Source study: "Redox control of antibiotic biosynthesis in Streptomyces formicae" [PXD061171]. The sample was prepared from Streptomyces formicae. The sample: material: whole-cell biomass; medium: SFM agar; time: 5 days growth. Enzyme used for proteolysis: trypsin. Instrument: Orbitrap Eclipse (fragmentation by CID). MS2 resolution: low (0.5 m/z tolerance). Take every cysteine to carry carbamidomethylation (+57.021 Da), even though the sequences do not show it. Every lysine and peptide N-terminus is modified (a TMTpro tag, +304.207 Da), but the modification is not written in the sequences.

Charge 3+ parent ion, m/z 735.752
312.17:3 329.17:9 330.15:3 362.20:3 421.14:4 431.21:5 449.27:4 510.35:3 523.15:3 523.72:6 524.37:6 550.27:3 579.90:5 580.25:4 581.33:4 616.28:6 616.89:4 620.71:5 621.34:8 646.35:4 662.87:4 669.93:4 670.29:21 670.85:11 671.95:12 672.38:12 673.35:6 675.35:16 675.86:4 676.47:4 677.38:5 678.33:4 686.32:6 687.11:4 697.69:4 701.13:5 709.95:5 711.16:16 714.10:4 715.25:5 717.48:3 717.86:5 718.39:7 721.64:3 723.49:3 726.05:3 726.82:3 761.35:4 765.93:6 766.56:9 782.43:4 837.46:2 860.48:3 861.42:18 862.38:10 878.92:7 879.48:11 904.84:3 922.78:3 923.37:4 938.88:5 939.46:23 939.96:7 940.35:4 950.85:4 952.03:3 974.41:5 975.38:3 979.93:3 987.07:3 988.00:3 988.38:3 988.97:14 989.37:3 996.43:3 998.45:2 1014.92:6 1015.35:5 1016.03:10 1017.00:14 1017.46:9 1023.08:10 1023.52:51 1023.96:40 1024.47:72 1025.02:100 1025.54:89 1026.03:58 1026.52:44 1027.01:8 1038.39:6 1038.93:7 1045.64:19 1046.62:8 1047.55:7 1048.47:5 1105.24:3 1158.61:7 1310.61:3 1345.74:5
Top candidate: GSPEWWIANVKPGR [90%]
Modified residues: only the fixed ones
Elemental formula: C90[13C]14H159N23[15N]4O25
Monoisotopic mass: 2204.2352 Da
Explained intensity: 16%
Backbone bonds with an ion: 10 of 13
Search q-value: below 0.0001
From protein: Large ribosomal subunit protein uL16 (rplP, A0A291QDE3)
Protein positions: 88-101
Residues the ladder does not order: P3-E4, A8-N9, P12-G13
Matched peaks: 329.17 [y3] | 362.20 [b1] | 449.27 [b2] | 579.90 [y8^2+] | 675.35 [b4] | 761.35 [y4] | 765.93 [y10^2+] | 860.48 [y5] | 861.42 [b5] | 862.38 [b5 M+1] | 879.48 [y12^2+] | 939.46 [b11^2+] | 1016.03 [b13^2+] | 1045.64 [y7] | 1046.62 [y7 M+1] | 1158.61 [y8] | 1345.74 [b9]